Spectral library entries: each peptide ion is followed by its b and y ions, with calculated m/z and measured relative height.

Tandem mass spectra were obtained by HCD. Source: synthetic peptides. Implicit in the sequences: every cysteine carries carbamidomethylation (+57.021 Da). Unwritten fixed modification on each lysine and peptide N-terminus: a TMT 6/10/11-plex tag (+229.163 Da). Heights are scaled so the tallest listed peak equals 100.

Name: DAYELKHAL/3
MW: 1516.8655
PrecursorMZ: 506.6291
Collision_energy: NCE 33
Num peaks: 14
132.102 3 y1
203.139 6 y2
340.198 13 y3
345.197 3 b1
349.232 3 y4++
405.774 4 y5++
416.234 5 b2
579.298 7 b3
587.345 1 y8++
589.845 100 b6++
658.374 8 b7++
697.456 2 y4
708.340 11 b4
821.424 2 b5

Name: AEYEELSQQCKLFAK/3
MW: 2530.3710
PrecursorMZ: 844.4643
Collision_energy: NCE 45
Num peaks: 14
301.207 56 b1
376.276 53 y1
430.250 88 b2
447.313 36 y2
593.313 43 b3
594.381 28 y3
707.465 26 y4
722.356 83 b4
851.398 100 b5
912.964 4 b11++
964.482 32 b6
1051.515 17 b7
1179.573 9 b8
1307.632 9 b9

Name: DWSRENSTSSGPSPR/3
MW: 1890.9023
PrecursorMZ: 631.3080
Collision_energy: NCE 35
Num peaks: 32
175.119 49 y1
228.632 8 y4++
257.143 4 y5++
272.172 36 y2
345.197 85 b1
359.204 6 y3
387.708 42 b4++
452.230 18 b5++
456.257 29 y4
509.251 17 b6++
513.278 44 y5
531.276 21 b2
552.767 12 b7++
559.757 1 y11++
600.310 53 y6
603.291 17 b8++
618.308 24 b3
637.808 12 y12++
646.807 19 b9++
681.324 21 y13++
687.342 61 y7
690.323 22 b10++
718.834 92 b11++
767.360 14 b12++
774.363 100 y14++
788.390 36 y8
810.876 67 b13++
859.403 18 b14++
875.422 21 y9
989.465 12 y10
1118.507 11 y11
1436.660 3 b11

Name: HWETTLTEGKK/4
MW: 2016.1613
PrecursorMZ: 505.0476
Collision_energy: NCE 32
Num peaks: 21
277.158 9 b2++
340.887 1 y5+++
341.679 25 b3++
367.229 23 b1
367.270 1 y2++
376.276 5 y1
392.203 12 b4++
395.781 24 y3++
442.727 6 b5++
460.302 32 y4++
499.269 2 b6++
510.826 100 y5++
553.308 10 b2
567.368 45 y6++
617.892 29 y7++
668.416 29 y8++
682.351 12 b3
732.937 5 y9++
783.399 5 b4
884.446 7 b5
997.530 1 b6

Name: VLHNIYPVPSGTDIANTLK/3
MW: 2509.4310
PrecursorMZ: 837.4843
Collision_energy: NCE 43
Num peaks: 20
290.194 40 b3++
329.239 17 b1
347.216 100 b4++
376.276 23 y1
403.758 19 b5++
442.323 36 b2
485.290 5 b6++
489.360 13 y2
579.382 27 b3
590.407 9 y3
693.424 28 b4
704.450 10 y4
775.488 11 y5
806.509 11 b5
888.572 4 y6
969.572 7 b6
1003.599 1 y7
1161.668 1 y9
1165.693 1 b8
1345.752 3 y11

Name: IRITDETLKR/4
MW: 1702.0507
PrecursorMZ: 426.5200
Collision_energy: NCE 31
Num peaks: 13
175.119 45 y1
250.181 23 b2++
343.254 9 b1
373.758 55 y4++
414.761 100 b5++
438.279 95 y5++
479.282 41 b6++
495.793 45 y6++
510.320 91 b9+++
529.806 32 b7++
546.317 45 y7++
586.348 5 b8++
602.859 18 y8++

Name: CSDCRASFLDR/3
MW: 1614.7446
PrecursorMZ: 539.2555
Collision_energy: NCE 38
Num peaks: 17
175.119 46 y1
290.146 2 y2
390.201 6 b1
403.230 4 y3
432.738 1 y7++
454.699 4 b5++
477.233 5 b2
512.753 100 y8++
533.734 5 b7++
550.298 5 y4
592.260 61 b3
607.268 11 b8++
613.783 2 y10++
637.330 12 y5
663.810 4 b9++
708.367 12 y6
721.324 18 b10++

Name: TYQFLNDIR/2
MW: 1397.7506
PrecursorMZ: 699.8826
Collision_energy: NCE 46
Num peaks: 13
175.119 75 y1
288.203 100 y2
331.218 27 b1
389.216 2 y6++
403.230 2 y3
494.281 23 b2
517.273 1 y4
622.340 38 b3
630.357 1 y5
769.408 10 b4
777.425 2 y6
882.492 2 b5
1111.562 1 b7

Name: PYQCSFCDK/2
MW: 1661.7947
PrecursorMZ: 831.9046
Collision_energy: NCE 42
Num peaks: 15
327.223 5 b1
376.276 100 y1
490.286 36 b2
491.303 20 y2
618.345 32 b3
651.333 20 y3
778.376 13 b4
798.402 10 y4
865.408 11 b5
885.434 12 y5
1012.476 4 b6
1045.464 8 y6
1172.507 2 b7
1287.534 6 b8
1336.586 3 y8

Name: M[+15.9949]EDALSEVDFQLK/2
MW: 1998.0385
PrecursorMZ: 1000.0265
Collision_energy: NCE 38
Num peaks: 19
376.276 100 y1
377.206 8 b1
489.360 45 y2
506.248 3 b2
617.418 18 y3
621.275 12 b3
692.312 6 b4
764.487 41 y4
805.396 3 b5
879.514 14 y5
892.428 1 b6
978.582 8 y6
1021.471 2 b7
1107.625 5 y7
1194.657 8 y8
1235.566 2 b9
1307.741 3 y9
1378.778 5 y10
1493.805 1 y11

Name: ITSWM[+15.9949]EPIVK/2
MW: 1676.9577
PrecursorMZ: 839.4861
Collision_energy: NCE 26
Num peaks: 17
343.254 71 b1
376.276 88 y1
444.302 35 b2
475.344 19 y2
531.334 27 b3
668.363 7 y9++
685.481 100 y4
717.413 27 b4
814.524 17 y5
864.449 18 b5
961.559 22 y6
993.491 78 b6
1147.638 16 y7
1203.628 25 b8
1234.670 30 y8
1302.697 48 b9
1335.718 52 y9

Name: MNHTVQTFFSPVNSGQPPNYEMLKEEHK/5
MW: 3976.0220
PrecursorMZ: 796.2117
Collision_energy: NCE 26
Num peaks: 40
357.184 3 b4++
376.276 4 y1
406.718 1 b5++
470.747 7 b6++
513.335 4 y2
521.271 7 b7++
564.843 1 y5++
593.655 1 y10+++
594.805 9 b8++
612.313 3 b3
621.385 1 y6++
626.006 7 y11+++
642.377 3 y3
658.357 100 y12+++
668.339 12 b9++
686.905 4 y7++
711.856 20 b10++
713.360 5 b4
751.426 7 y8++
760.382 9 b11++
771.420 3 y4
809.916 11 b12++
812.429 9 b5
832.958 5 y9++
852.449 3 y18+++
866.938 5 b13++
889.979 7 y10++
910.454 4 b14++
938.506 35 y11++
940.487 7 b6
979.505 3 y21+++
987.032 95 y12++
1002.994 4 b16++
1041.535 3 b7
1079.572 4 y14++
1123.088 1 y15++
1180.109 4 y16++
1188.603 4 b8
1335.672 7 b9
1422.704 9 b10

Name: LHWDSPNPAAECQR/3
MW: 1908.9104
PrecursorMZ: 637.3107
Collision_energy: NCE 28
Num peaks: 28
175.119 10 y1
240.660 3 b2++
333.700 4 b3++
343.254 4 b1
391.213 40 b4++
416.193 67 y7++
434.729 59 b5++
463.208 8 y3
480.313 29 b2
483.256 17 b6++
521.740 29 y9++
540.277 91 b7++
565.256 5 y10++
588.804 13 b8++
592.251 18 y4
624.322 12 b9++
659.841 5 b10++
663.288 48 y5
666.393 6 b3
734.325 20 y6
781.419 27 b4
831.378 100 y7
868.451 38 b5
945.421 10 y8
1042.474 8 y9
1079.547 14 b7
1129.505 3 y10
1244.532 2 y11

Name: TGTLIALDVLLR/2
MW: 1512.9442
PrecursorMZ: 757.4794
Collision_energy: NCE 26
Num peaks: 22
175.119 24 y1
288.203 2 y2
331.218 13 b1
388.239 4 b2
401.287 3 y3
489.287 6 b3
500.355 100 y4
602.371 12 b4
615.382 4 y5
715.455 16 b5
728.466 6 y6
786.492 6 b6
799.504 14 y7
899.576 7 b7
912.588 9 y8
1014.603 79 b8
1025.672 6 y9
1113.672 8 b9
1126.719 4 y10
1183.741 11 y11
1226.756 9 b10
1339.840 12 b11